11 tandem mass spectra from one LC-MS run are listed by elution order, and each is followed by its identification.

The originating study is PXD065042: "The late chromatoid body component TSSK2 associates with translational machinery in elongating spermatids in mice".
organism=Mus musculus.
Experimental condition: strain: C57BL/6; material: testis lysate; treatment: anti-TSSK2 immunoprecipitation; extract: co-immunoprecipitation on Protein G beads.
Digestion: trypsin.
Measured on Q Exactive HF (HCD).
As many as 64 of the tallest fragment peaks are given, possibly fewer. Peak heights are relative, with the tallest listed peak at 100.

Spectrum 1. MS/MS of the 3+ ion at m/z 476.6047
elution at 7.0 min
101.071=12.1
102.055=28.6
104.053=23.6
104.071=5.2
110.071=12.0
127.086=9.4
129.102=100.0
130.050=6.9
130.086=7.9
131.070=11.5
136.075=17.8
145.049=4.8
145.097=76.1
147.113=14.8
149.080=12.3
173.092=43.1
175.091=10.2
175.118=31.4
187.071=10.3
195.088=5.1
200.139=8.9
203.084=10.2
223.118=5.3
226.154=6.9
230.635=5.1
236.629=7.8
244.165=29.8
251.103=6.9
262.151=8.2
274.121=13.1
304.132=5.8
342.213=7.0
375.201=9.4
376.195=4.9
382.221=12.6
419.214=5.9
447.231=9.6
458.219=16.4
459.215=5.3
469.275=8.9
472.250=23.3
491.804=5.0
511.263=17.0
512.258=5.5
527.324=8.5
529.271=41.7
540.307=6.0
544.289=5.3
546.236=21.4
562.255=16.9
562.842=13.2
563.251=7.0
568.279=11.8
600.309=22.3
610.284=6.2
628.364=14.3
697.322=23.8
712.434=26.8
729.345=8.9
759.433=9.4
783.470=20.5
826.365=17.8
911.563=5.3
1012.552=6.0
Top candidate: TAMAAAKAPTKAAPK
Assignment confidence: very high, 99%
Precursor mass error: -3.0 ppm; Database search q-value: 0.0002; Protein's organism: Mus musculus; Neutral mass: 1426.792 Da
Annotation: 147.11: y1, 244.17: y2, 712.43: y7, 783.47: y8, 911.56: y9, 491.80: y10^2+, 527.32: y11^2+, 562.84: y12^2+, 628.36: y13^2+, 173.09: b2, 304.13: b3, 129.10: y1-18, 130.09: y1-17, 226.15: y2-18, 145.10: a2, 274.12: internal AMA, 342.21: internal AAAK, 469.28: internal PTKAA, 104.05: immonium M
Probably mixed in: RGPAEGEEAGPAER [z=3] - 175.12: y1, 375.20: y3, 382.22: b4, 472.25: y4, 511.26: b5, 529.27: y5, 568.28: b6, 600.31: y6, 697.32: b7, 826.37: b8

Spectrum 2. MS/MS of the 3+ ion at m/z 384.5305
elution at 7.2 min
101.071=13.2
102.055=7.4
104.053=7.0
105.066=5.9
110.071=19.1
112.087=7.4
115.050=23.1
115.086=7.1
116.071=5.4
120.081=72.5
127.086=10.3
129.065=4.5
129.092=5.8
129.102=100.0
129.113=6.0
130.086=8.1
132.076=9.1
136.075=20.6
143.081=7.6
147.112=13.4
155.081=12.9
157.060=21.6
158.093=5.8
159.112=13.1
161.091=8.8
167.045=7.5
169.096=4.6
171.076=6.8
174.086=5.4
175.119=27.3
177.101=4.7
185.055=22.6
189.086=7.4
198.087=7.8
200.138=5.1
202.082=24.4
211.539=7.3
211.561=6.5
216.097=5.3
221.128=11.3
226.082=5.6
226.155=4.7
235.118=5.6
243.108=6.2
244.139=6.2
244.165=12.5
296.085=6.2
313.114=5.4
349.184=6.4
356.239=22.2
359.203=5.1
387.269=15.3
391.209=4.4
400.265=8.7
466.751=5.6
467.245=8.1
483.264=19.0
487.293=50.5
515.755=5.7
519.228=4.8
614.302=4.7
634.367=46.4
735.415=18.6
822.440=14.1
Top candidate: SNQSTFSRPK
Assignment confidence: very high, 99%
Precursor mass error: -3.0 ppm; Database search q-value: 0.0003; Protein's organism: Mus musculus; Neutral mass: 1150.570 Da
Annotation: 147.11: y1, 244.17: y2, 400.27: y3, 487.29: y4, 634.37: y5, 735.42: y6, 822.44: y7, 202.08: b2, 129.10: y1-18, 130.09: y1-17, 226.16: y2-18, 359.20: y6-18^2+, 466.75: y8-18^2+, 467.25: y8-17^2+, 185.06: b2-17, 313.11: b3-17, 174.09: a2, 391.21: internal FSR, 101.07: immonium Q, 112.09: immonium R-17, 120.08: immonium F, 129.11: immonium R

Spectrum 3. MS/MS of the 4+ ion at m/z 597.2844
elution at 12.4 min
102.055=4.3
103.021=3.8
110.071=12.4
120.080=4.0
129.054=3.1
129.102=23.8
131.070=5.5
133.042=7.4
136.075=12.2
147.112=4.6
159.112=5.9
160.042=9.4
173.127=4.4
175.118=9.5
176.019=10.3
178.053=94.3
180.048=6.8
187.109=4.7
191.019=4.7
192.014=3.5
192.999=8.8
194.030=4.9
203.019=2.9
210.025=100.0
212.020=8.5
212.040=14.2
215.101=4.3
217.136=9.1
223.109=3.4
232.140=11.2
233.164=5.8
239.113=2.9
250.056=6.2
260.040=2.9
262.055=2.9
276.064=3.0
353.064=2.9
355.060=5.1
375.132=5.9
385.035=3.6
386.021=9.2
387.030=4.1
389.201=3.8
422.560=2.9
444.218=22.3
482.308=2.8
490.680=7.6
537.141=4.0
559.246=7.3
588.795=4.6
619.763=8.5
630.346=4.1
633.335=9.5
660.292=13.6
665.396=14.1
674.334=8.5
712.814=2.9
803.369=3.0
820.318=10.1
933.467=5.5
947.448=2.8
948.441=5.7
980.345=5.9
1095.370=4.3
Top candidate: VKNIGYESASVSSTC[Carbamidomethyl]EPC[Carbamidomethyl]KNR
Assignment confidence: high, 90%
Precursor mass error: +1.3 ppm; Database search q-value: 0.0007; Protein's organism: Mus musculus; Neutral mass: 2385.108 Da
Annotation: 175.12: y1, 674.33: y5, 619.76: y10^2+, 712.81: y12^2+, 660.29: y11-18^2+, 102.06: immonium E, 133.04: immonium C(cam), 136.08: immonium Y

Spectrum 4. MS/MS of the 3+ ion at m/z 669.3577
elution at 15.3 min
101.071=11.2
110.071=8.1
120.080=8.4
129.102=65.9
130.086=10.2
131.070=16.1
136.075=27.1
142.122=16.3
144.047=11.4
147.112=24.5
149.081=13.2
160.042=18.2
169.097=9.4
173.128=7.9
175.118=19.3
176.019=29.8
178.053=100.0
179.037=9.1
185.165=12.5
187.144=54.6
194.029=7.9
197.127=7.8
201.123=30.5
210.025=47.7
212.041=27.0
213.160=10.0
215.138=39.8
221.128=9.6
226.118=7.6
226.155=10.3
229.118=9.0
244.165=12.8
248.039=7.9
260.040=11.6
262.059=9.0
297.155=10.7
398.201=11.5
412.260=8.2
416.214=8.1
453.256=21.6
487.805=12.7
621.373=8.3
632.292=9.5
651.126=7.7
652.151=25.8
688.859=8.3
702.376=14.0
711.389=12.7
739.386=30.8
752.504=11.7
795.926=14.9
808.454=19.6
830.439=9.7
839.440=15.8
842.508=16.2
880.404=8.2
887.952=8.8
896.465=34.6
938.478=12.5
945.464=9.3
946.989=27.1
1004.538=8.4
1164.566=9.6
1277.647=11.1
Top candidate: ITNSLTVLC[Carbamidomethyl]SEKQKQEK
Assignment confidence: very high, 99%
Precursor mass error: -0.1 ppm; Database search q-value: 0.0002; Neutral mass: 2005.051 Da
Annotation: 147.11: y1, 1004.54: y8, 1164.57: y9, 1277.65: y10, 688.86: y11^2+, 739.39: y12^2+, 795.93: y13^2+, 839.44: y14^2+, 896.47: y15^2+, 946.99: y16^2+, 215.14: b2, 416.21: b4, 129.10: y1-18, 130.09: y1-17, 830.44: y14-18^2+, 887.95: y15-17^2+, 938.48: y16-17^2+, 197.13: b2-18, 398.20: b4-18, 187.14: a2, 101.07: immonium Q

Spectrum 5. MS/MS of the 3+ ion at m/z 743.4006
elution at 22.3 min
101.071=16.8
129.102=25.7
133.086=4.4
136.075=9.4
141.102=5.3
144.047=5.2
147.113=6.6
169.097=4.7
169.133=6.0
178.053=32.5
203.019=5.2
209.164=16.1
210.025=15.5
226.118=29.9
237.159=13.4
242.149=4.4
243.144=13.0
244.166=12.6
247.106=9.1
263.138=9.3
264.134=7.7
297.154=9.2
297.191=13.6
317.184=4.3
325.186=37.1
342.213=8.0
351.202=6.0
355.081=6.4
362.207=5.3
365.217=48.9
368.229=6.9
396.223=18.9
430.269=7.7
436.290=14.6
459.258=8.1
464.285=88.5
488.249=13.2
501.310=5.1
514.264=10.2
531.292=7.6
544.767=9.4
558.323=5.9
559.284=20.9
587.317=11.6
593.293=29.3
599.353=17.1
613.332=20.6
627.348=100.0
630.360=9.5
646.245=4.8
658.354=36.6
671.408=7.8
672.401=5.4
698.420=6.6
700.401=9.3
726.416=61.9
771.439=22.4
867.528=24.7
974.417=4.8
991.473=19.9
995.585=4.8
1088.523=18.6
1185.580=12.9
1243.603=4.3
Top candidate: QYNQEITDLKQPVLVSQPK
Assignment confidence: high, 90%
Precursor mass error: -2.2 ppm; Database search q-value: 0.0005; Protein's organism: Mus musculus; Neutral mass: 2227.180 Da
Annotation: 147.11: y1, 244.17: y2, 459.26: y4, 558.32: y5, 671.41: y6, 867.53: y8, 995.59: y9, 129.10: y1-18, 646.25: b5-17, 974.42: b8-18, 101.07: a1, 264.13: a2, 136.08: immonium Y

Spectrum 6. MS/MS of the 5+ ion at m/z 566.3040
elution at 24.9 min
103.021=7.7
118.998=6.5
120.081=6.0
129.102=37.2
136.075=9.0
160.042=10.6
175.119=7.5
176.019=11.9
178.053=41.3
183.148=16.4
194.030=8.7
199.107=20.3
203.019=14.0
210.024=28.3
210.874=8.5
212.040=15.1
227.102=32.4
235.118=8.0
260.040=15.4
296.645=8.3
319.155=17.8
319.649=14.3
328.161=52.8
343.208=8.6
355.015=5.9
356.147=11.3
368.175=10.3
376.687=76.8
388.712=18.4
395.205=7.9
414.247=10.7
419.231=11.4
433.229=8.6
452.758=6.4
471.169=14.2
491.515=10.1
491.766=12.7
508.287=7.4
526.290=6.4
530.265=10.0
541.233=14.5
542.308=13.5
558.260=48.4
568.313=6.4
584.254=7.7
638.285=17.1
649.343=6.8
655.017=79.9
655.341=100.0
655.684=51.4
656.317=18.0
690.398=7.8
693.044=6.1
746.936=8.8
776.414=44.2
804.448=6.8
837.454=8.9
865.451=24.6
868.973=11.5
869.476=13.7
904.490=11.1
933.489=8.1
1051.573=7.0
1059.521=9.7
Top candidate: QSRGEPPLPEEDLSKLFKPHQAPAR
Assignment confidence: very high, 99%
Precursor mass error: +2.1 ppm; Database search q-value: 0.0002; Protein's organism: Mus musculus; Neutral mass: 2826.484 Da
Annotation: 175.12: y1, 343.21: y3, 414.25: y4, 542.31: y5, 776.41: y7, 388.71: y7^2+, 452.76: y8^2+, 1051.57: y9, 526.29: y9^2+, 690.40: y12^2+, 746.94: y13^2+, 804.45: y14^2+, 868.97: y15^2+, 933.49: y16^2+, 655.02: y17^3+, 558.26: b5, 328.16: b6^2+, 376.69: b7^2+, 865.45: b8, 433.23: b8^2+, 541.23: b5-17, 638.29: b6-17, 319.16: b6-18^2+, 319.65: b6-17^2+, 368.18: b7-17^2+, 530.27: a5, 837.45: a8, 199.11: internal EP-28, 227.10: internal EP, 235.12: internal PH, 356.15: internal PEE, 471.17: internal PEED, 584.25: internal PEEDL, 120.08: immonium F, 869.48: y15^2+ isotope

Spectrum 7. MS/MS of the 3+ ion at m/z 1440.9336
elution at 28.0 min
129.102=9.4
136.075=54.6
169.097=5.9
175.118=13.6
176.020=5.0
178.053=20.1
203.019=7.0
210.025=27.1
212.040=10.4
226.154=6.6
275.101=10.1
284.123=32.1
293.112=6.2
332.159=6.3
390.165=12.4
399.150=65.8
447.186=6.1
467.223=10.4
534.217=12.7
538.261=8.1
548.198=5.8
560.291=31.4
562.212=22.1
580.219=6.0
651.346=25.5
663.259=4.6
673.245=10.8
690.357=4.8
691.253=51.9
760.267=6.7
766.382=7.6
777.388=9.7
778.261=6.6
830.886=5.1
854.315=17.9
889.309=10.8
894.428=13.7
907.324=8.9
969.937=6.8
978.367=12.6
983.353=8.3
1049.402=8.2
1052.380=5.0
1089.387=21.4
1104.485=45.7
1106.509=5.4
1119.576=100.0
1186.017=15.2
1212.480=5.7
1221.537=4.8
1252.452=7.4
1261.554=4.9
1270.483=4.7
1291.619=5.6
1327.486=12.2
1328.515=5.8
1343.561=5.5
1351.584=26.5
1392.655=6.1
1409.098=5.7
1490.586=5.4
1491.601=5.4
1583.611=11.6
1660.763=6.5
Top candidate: [Acetyl]-SYPADDYESEAAYDPYAYPGDYDMHTGDPKQDLAYER
Assignment confidence: very high, 99%
Precursor mass error: +2.0 ppm; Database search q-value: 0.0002; Protein's organism: Mus musculus; Neutral mass: 4319.779 Da
Annotation: 175.12: y1, 467.22: y3, 538.26: y4, 651.35: y5, 766.38: y6, 894.43: y7, 1119.58: y9, 560.29: y9^2+, 1291.62: y11, 1392.66: y12, 1660.76: y14, 830.89: y14^2+, 969.94: y16^2+, 1104.49: y19^2+, 1186.02: y20^2+, 1221.54: y21^2+, 1351.58: y23^2+, 1409.10: y24^2+, 1343.56: y35^3+, 293.11: b2, 390.17: b3, 691.25: b6, 854.32: b7, 983.35: b8, 1270.48: b11, 275.10: b2-18, 673.25: b6-18, 1052.38: b9-18, 1252.45: b11-18, 663.26: a6, 169.10: internal PA, 226.15: internal PK, 284.12: internal PAD, 332.16: internal YPA, 399.15: internal PADD, 447.19: internal YPAD, 548.20: internal PGDYD, 562.21: internal PADDY, 136.08: immonium Y

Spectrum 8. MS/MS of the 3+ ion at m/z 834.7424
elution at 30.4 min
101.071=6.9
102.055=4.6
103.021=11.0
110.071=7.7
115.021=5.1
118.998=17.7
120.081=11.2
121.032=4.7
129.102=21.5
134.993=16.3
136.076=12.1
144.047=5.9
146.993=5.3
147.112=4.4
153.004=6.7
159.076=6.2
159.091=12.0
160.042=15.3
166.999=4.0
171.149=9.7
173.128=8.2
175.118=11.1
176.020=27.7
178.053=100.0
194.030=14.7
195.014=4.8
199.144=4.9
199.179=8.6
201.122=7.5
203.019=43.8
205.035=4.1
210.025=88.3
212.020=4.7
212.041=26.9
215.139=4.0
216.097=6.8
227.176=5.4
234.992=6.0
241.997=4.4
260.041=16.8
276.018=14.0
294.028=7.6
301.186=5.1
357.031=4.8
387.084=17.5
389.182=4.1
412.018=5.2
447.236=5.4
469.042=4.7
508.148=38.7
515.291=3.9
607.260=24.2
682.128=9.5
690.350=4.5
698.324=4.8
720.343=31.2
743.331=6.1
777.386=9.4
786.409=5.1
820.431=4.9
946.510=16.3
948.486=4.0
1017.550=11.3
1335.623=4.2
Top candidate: GIHNFESIDDATNAALLLC[Carbamidomethyl]NTGR
Assignment confidence: high, 90%
Precursor mass error: +3.4 ppm; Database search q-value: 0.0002; Protein's organism: Mus musculus; Neutral mass: 2501.205 Da
Annotation: 175.12: y1, 607.26: y5, 720.34: y6, 946.51: y8, 1017.55: y9, 698.32: b6, 743.33: b14^2+, 102.06: immonium E, 110.07: immonium H, 120.08: immonium F

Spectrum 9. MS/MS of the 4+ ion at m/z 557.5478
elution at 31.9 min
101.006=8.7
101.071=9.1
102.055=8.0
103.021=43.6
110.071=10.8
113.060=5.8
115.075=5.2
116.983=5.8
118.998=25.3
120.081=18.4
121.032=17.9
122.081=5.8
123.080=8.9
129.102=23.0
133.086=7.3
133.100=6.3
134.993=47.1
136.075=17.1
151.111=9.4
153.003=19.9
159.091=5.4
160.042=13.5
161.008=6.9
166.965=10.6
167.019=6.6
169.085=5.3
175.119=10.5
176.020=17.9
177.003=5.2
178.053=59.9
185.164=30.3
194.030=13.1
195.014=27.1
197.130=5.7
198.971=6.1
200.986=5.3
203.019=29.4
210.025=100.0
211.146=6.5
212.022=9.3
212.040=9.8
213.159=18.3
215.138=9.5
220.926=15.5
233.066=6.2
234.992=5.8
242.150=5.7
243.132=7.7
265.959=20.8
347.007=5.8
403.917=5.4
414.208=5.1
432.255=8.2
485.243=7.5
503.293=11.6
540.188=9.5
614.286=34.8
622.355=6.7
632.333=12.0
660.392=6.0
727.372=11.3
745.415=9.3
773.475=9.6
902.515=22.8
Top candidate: RQEAELQELEQKLEAGLSR
Assignment confidence: high, 90%
Precursor mass error: +0.7 ppm; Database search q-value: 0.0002; Protein's organism: Mus musculus; Neutral mass: 2226.162 Da
Annotation: 175.12: y1, 432.26: y4, 503.29: y5, 632.33: y6, 745.42: y7, 622.36: y11^2+, 414.21: b3, 485.24: b4, 614.29: b5, 727.37: b6, 101.07: immonium Q, 102.06: immonium E

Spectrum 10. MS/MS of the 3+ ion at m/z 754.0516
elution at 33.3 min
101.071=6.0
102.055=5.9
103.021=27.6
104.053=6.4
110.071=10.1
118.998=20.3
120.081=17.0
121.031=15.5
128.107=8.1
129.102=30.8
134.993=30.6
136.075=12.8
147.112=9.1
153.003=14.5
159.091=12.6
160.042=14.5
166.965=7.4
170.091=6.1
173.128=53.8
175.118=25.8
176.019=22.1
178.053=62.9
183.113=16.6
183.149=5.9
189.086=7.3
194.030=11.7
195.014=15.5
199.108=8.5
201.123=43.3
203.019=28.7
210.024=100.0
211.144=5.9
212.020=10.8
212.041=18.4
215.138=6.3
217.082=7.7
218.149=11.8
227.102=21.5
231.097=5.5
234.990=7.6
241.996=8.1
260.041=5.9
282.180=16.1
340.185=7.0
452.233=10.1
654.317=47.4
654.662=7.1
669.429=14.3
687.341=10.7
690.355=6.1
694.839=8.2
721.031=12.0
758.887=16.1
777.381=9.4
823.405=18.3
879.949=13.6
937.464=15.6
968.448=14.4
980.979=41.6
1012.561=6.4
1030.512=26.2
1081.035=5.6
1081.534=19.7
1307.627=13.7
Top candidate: VTVSDIEKELNELRESQDR
Assignment confidence: very high, 99%
Precursor mass error: -0.6 ppm; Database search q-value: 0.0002; Protein's organism: Mus musculus; Neutral mass: 2259.133 Da
Annotation: 175.12: y1, 452.23: y7^2+, 694.84: y11^2+, 758.89: y12^2+, 823.41: y13^2+, 879.95: y14^2+, 937.46: y15^2+, 980.98: y16^2+, 654.32: y16^3+, 1030.51: y17^2+, 687.34: y17^3+, 1081.04: y18^2+, 721.03: y18^3+, 201.12: b2, 183.11: b2-18, 282.18: b3-18, 173.13: a2, 101.07: immonium Q, 102.06: immonium E

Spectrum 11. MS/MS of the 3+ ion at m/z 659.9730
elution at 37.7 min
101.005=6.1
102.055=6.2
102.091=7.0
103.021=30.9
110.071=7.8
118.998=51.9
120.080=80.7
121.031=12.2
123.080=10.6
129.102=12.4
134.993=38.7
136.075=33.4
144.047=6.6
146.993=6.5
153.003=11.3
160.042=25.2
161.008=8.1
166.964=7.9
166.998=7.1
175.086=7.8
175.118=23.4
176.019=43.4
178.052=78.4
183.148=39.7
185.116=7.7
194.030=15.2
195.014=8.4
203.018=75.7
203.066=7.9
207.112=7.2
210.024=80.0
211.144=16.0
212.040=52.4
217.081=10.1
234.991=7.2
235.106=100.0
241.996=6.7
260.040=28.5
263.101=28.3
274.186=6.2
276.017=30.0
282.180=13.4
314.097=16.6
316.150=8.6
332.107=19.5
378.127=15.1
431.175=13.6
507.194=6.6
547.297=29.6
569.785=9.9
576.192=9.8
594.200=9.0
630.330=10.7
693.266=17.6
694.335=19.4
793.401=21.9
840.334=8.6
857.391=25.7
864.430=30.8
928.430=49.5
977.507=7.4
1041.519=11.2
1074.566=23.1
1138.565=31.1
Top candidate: DFDSEVFPIAYM[Oxidation]SWVR
Assignment confidence: very high, 99%
Precursor mass error: -0.3 ppm; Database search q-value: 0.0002; Protein's organism: Mus musculus; Neutral mass: 1976.897 Da
Annotation: 175.12: y1, 274.19: y2, 547.30: y4, 694.34: y5, 857.39: y6, 928.43: y7, 1041.52: y8, 1138.57: y9, 569.79: y9^2+, 263.10: b2, 378.13: b3, 594.20: b5, 693.27: b6, 840.33: b7, 630.33: y5-64, 864.43: y7-64, 1074.57: y9-64, 576.19: b5-18, 235.11: a2, 282.18: internal PIA, 314.10: internal DSE-18, 316.15: internal SEV, 332.11: internal DSE, 431.18: internal DSEV, 102.06: immonium E, 120.08: immonium F, 136.08: immonium Y